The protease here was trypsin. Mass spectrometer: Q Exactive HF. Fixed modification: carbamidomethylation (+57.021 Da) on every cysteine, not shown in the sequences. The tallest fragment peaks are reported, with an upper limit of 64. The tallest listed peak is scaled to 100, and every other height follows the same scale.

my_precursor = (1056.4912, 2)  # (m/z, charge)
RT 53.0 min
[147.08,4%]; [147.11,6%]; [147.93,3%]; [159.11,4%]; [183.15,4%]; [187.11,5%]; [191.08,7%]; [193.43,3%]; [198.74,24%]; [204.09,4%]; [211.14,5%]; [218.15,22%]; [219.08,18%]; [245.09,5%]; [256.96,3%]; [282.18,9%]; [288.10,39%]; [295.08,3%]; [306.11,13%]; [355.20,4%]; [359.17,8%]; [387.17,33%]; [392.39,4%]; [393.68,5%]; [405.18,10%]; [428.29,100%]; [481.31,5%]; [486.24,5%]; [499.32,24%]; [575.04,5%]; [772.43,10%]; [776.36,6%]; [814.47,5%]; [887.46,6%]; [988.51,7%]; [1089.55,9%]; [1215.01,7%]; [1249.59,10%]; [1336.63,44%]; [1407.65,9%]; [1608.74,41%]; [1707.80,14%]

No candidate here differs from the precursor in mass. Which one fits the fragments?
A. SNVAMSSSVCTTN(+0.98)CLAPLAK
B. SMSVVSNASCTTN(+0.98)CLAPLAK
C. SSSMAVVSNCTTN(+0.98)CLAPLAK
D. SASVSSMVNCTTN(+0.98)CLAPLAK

B, i.e. SMSVVSNASCTTN(+0.98)CLAPLAK. Per candidate, the matched b and y ions number 9 for A, 17 for B, 9 for C and 9 for D.

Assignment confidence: confident, 99%
Peak labels: y1 = 147.11; int(SV-CO) = 159.11; int(PL-CO) = 183.15; int(SV) = 187.11; a2 = 191.08; int(PL) = 211.14; y2 = 218.15; b2 = 219.08; int(LAP) = 282.18; b3-H2O = 288.10; b3 = 306.11; b4-H2O = 387.17; b4 = 405.18; y4 = 428.29; b5-H2O = 486.24; y5 = 499.32; y7 = 772.43; b8 = 776.36; y8 = 887.46; y9 = 988.51; y10 = 1089.55; y11 = 1249.59; y12 = 1336.63; y13 = 1407.65; y15 = 1608.74; y16 = 1707.80